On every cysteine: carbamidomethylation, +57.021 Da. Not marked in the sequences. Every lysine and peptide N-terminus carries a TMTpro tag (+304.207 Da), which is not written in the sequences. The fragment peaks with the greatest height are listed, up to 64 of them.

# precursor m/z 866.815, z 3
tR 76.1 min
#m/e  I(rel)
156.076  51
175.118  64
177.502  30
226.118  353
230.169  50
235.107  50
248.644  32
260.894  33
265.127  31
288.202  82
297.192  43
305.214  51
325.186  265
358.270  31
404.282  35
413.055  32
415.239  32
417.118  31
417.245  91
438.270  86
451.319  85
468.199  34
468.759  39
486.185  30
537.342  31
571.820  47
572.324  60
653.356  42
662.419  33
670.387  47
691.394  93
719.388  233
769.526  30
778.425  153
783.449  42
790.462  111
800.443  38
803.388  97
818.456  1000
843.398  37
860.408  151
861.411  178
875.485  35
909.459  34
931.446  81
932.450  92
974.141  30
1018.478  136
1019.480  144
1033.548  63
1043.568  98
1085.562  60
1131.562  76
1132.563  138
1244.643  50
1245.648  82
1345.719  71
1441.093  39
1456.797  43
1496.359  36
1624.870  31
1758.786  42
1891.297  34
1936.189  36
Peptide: VEEGVPQVLVLISAGPSSDEIR (prob. 0.99)
Elemental formula: C108[13C]7H193N27[15N]2O38
Matched intensity: 64%
Backbone bonds with an ion: 15 of 21
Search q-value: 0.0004
Protein: Collagen alpha-3(VI) chain (COL6A3, P12111)
Position in protein: 342-363
Precursor neutral mass: 2597.423 Da
Peak annotations:
175.12,y1
226.12,int. PQ
288.20,y2
305.21,cleaved tag
325.19,int. VPQ
404.28,b1
417.25,y3
438.27,int. PQVL
537.34,int. PQVLV
691.39,a4
719.39,b4
790.46,a5
800.44,b5-H2O
803.39,y7
818.46,b5
860.41,y8
931.45,y9
932.45,y9 iso1
1018.48,y10
1019.48,y10 iso1
1033.55,y20^2
1043.57,b7
1131.56,y11
1244.64,y12
1456.80,y14

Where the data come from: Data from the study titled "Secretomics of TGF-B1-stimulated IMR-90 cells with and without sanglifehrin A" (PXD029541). Species of origin: Homo sapiens. Recorded for this sample: strain: IMR-90; material: lung fibroblast culture supernatant (secretome); method: TMT multiplexed, Orbitrap Fusion Lumos; extract: tryptic peptides. Digestion: trypsin.